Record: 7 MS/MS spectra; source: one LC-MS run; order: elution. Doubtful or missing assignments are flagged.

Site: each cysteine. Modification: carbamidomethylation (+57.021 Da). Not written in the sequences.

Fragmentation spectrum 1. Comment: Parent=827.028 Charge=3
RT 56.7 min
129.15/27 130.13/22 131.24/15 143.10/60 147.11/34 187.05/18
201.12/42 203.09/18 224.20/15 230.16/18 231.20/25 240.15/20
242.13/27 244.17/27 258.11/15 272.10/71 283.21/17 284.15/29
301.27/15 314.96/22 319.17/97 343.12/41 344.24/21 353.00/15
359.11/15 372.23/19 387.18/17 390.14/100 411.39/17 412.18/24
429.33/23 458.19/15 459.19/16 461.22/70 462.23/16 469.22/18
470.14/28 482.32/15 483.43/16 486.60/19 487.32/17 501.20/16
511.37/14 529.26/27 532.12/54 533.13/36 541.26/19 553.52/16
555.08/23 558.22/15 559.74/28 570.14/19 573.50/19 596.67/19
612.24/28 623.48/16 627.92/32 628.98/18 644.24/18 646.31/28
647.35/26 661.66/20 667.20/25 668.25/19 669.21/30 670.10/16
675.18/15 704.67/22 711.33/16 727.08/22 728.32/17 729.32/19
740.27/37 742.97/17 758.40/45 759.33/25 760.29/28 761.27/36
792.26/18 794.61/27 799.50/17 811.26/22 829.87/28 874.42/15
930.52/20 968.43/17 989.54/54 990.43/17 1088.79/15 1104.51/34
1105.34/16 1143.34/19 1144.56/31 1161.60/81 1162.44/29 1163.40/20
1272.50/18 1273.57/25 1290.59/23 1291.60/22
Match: AAEAGETGAATSATEGDN[+0.9840]NNNAAAGDK 0.60 / AAEAGETGAATSATEGDNNNN[+0.9840]AAAGDK 0.15 / AAEAGETGAATSATEGDNNN[+0.9840]NAAAGDK 0.10 / AAEAGETGAATSATEGDNN[+0.9840]NNAAAGDK 0.10
Labelled peaks, taking the likeliest candidate: y(1) (147.11), y(3) (319.17), y(4) (390.14), y(5) (461.22), y(6) (532.12), y(7) (646.31), y(8) (760.29), y(9) (874.42), y(10) (989.54), y(12) (1161.60), y(13) (1290.59), b(2) (143.10), b(3) (272.10), b(4) (343.12), b(6) (529.26), b(9) (758.40), b(7)-H2O (612.24), b(9)-H2O (740.27), a(6) (501.20), a(3) or y(2)-H2O (244.17), y(4)-H2O or a(5) (372.23), y(11) or y(24)++ (1104.51), y(5) iso1 (462.23), b(9) iso1 (759.33), y(10) iso1 (990.43), y(12) iso1 (1162.44), y(13) iso1 (1291.60)

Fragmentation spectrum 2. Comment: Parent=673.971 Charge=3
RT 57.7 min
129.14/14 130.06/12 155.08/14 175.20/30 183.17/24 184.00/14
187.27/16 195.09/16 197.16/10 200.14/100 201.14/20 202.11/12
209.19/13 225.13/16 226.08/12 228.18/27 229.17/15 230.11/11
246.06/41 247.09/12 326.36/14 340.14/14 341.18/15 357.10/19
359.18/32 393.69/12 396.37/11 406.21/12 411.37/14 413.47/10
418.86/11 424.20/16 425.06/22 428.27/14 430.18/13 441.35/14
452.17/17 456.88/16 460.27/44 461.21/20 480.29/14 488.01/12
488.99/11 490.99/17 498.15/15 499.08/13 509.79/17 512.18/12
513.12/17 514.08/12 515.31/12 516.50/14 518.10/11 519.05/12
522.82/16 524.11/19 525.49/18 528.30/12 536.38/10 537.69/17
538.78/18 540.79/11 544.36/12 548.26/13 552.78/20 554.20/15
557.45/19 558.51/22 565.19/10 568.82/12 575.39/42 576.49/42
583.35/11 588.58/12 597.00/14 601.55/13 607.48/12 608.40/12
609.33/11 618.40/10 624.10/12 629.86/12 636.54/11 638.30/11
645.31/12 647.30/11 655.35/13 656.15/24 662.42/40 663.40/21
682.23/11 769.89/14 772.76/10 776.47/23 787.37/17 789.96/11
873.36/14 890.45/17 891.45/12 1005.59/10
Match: NLENDSNNNNNNSDTIAR with an M+1 precursor 0.99
Labelled peaks: y(1) (175.20), y(2) (246.06), y(3) (359.18), y(4) (460.27), y(5) (575.39), y(6) (662.42), y(7) (776.47), y(8) (890.45), b(2) (228.18), b(7) (787.37), b(6)-H2O (655.35), a(2) (200.14), y(6)-NH3 or a(6) (645.31), y(6) iso1 (663.40), y(8) iso1 (891.45)

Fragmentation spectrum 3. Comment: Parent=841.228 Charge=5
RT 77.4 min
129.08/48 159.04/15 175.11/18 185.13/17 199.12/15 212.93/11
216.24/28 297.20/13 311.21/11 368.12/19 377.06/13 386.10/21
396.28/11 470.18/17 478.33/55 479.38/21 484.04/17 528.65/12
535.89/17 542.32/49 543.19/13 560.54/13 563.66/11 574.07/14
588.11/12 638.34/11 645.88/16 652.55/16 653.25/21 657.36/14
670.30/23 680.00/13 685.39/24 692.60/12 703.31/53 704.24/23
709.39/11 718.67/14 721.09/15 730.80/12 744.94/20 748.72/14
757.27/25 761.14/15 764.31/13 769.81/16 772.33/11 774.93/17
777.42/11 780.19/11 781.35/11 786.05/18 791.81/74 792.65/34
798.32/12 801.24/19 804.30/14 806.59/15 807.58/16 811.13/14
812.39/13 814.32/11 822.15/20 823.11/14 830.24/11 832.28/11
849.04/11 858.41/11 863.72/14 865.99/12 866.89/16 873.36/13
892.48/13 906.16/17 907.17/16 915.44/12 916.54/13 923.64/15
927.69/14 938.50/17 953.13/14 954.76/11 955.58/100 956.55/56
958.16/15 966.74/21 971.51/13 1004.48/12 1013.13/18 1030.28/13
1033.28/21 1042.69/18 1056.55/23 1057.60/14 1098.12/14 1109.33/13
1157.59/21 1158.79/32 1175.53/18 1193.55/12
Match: SKTS[+79.9663]PIISTAHTPQQVAQS[+79.9663]PKAPAQETVTTPTSKPAQAR with an M+1 precursor 0.40 / SKTSPIISTAHT[+79.9663]PQQVAQS[+79.9663]PKAPAQETVTTPTSKPAQAR with an M+1 precursor 0.25 / SKTS[+79.9663]PIISTAHT[+79.9663]PQQVAQSPKAPAQETVTTPTSKPAQAR with an M+1 precursor 0.10 / SKTS[+79.9663]PIIS[+79.9663]TAHTPQQVAQSPKAPAQETVTTPTSKPAQAR with an M+1 precursor 0.05
Labelled peaks, taking the likeliest candidate: y(1) (175.11), y(5) (542.32), y(6) (670.30), y(7) (757.27), y(8) (858.41), y(9) (955.58), y(9)++ (478.33), y(10) (1056.55), y(11) (1157.59), b(2) (216.24), b(4) (484.04), b(2)-NH3 (199.12), b(4)-H3PO4 (386.10), b(7)-H3PO4 (709.39), b(19)-H3PO4++ (1013.13), y(5) iso1 (543.19), y(9) iso1 (956.55), y(10) iso1 (1057.60)

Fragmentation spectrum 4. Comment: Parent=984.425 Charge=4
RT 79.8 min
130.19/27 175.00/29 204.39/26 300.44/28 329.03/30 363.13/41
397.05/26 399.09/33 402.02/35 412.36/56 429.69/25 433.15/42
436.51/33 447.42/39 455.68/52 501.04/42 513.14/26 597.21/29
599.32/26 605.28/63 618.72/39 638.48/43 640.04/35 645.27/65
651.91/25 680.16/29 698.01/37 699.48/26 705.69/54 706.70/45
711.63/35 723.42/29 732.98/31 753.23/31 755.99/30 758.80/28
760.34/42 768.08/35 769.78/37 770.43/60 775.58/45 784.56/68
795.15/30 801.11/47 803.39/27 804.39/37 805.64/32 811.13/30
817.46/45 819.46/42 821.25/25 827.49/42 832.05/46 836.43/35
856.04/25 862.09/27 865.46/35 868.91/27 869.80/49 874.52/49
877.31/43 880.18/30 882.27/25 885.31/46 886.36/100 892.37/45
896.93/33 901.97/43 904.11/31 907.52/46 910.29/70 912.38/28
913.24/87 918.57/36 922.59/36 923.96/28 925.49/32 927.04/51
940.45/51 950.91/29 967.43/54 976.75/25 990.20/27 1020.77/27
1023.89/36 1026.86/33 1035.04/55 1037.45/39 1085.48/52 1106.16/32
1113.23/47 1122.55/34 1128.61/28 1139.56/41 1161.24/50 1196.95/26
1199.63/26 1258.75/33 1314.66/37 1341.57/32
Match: RAEGSHANSPDSSNSNGTT[+79.9663]PIS[+79.9663]TKDSSSQLDNELNR with an M+1 precursor 0.10 / RAEGSHANSPDSSNSN[+0.9840]GTTPISTKDS[+79.9663]S[+79.9663]SQLDNELNR 0.05 / RAEGSHANSPDSSNSNGTT[+79.9663]PISTKDS[+79.9663]SSQLDNELNR with an M+1 precursor 0.05 / RAEGSHANSPDSSNSNGTT[+79.9663]PISTKDSS[+79.9663]SQLDNELNR with an M+1 precursor 0.05
Labelled peaks, taking the likeliest candidate: y(1) (175.00), y(3) (402.02), y(5) (645.27), y(6) (760.34), y(26)+++ (976.75), b(8)++ (412.36), b(9) (910.29), b(9)++ (455.68), b(11) (1122.55), b(12)++ (605.28), b(18)++ (885.31), y(4)-H2O (513.14), b(4)-NH3 (397.05), b(19)-H3PO4++ (927.04)

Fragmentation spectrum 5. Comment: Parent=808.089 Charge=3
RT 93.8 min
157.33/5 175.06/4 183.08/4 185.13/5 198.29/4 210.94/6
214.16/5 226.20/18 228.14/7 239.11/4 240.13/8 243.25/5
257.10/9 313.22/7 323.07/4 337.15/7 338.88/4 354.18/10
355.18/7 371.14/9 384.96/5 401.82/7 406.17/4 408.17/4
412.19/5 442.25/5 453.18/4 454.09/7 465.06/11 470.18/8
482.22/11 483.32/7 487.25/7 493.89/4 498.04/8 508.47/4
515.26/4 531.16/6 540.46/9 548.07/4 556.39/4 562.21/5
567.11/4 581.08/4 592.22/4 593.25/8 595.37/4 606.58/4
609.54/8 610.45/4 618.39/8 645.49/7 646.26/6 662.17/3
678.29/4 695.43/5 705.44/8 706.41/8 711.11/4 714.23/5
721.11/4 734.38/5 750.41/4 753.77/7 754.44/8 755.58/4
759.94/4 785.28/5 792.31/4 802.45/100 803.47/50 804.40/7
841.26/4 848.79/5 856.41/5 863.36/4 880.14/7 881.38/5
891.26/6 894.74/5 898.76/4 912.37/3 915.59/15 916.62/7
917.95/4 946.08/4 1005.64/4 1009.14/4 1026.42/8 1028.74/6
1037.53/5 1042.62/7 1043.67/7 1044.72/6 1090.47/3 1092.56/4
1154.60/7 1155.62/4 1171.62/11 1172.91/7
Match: LNN[+0.9840]GSPQSVQPQQQIPSSSGVLR 0.95
Labelled peaks: y(1) (175.06), y(6) (618.39), y(7) (705.44), y(8) (802.45), y(9) (915.59), y(10) (1043.67), y(11) (1171.62), b(2) (228.14), b(5) (487.25), b(10) (1026.42), b(5)-NH3 (470.18), y(8) iso1 (803.47), y(9) iso1 (916.62), y(10) iso1 (1044.72)

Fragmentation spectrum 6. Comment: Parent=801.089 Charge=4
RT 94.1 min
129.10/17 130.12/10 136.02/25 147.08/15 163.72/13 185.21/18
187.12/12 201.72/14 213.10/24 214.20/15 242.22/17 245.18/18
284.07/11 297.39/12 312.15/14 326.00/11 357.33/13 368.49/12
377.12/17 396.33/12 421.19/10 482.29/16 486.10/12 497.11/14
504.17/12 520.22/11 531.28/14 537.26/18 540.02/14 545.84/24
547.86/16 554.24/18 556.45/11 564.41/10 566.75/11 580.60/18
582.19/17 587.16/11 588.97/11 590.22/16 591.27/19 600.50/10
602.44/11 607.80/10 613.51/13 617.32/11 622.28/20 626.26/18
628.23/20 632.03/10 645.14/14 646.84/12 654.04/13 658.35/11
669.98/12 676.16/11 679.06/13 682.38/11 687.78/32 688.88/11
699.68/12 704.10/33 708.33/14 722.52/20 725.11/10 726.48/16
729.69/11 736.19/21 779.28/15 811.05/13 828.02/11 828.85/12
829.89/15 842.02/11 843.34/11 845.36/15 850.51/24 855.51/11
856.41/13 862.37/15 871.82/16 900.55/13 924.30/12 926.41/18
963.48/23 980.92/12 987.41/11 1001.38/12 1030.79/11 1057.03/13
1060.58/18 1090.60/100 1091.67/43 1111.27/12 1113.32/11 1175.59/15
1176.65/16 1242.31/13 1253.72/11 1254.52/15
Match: MS[+79.9663]DEEHTFETADAGSSATYPMQCSALRK with an M+1 precursor 0.25 / MSDEEHTFET[+79.9663]ADAGSSATYPMQCSALRK with an M+1 precursor 0.20 / MSDEEHT[+79.9663]FETADAGSSATYPMQCSALRK with an M+1 precursor 0.15 / MSDEEHTFETADAGS[+79.9663]SATYPMQCSALRK with an M+1 precursor 0.10
Labelled peaks, taking the likeliest candidate: y(1) (147.08), y(7) (862.37), y(9) (1090.60), y(10) (1253.72), y(15)++ (828.85), y(1)-H2O (129.10), immonium Y (136.02), y(9) iso1 (1091.67)

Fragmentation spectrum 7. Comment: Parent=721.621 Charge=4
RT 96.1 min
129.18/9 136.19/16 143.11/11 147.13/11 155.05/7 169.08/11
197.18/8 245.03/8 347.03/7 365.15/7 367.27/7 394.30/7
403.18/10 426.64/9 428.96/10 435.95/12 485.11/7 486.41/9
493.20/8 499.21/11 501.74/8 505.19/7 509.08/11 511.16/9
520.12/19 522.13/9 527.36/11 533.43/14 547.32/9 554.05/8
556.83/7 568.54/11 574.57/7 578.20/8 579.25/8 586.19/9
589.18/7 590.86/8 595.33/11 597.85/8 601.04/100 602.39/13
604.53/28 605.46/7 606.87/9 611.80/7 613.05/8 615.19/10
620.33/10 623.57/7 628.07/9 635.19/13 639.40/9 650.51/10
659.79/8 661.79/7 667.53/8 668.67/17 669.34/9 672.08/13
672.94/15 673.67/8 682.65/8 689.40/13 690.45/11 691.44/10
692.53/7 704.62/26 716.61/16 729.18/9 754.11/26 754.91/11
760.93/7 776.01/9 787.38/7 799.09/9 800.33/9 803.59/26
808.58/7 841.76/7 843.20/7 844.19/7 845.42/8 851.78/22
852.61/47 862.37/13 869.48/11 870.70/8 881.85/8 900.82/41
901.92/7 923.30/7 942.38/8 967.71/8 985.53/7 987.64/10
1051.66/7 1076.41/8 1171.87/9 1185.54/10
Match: T[+79.9663]PART[+79.9663]PTPTPPVVAEPAISPRPVSQR with an M+1 precursor 0.45 / TPARTPT[+79.9663]PT[+79.9663]PPVVAEPAISPRPVSQR with an M+1 precursor 0.25 / T[+79.9663]PARTPT[+79.9663]PTPPVVAEPAISPRPVSQR with an M+1 precursor 0.10 / TPART[+79.9663]PT[+79.9663]PTPPVVAEPAISPRPVSQR with an M+1 precursor 0.05
Labelled peaks, taking the likeliest candidate: y(5) (586.19), y(11)++ (604.53), y(13)++ (704.62), y(14)++ (754.11), y(15)++ (803.59), y(17)++ (900.82), y(17)+++ (601.04), b(11)++ (639.40), b(5)-H3PO4 (589.18), b(7)-H3PO4 (787.38), b(7)-H3PO4++ (394.30), b(9)-H3PO4 (985.53), b(9)-H3PO4++ (493.20)

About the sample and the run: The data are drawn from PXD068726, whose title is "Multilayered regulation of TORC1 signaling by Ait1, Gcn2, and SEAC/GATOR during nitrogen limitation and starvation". The sample comes from Saccharomyces cerevisiae. The study examines how the TORC1 regulators Ait1, Gcn2 and SEAC/GATOR tune TORC1 signalling in budding yeast as cells shift from glutamine to proline medium and then to complete nitrogen starvation. Phosphoproteomics, with total protein measured from the enrichment flow-through, is compared across mutant strains and nitrogen conditions. Proteins reduced/alkylated (TCEP, iodoacetamide), digested with LysC then trypsin, C18 desalted, phosphopeptides enriched with Ti(IV)-IMAC (flow-through kept for total protein); label-free LC-MS/MS on Orbitrap Fusion Lumos. Proteolysis was carried out with trypsin. The mass spectrometer was Orbitrap Fusion Lumos. Expect fragment mass errors of up to 0.5 m/z.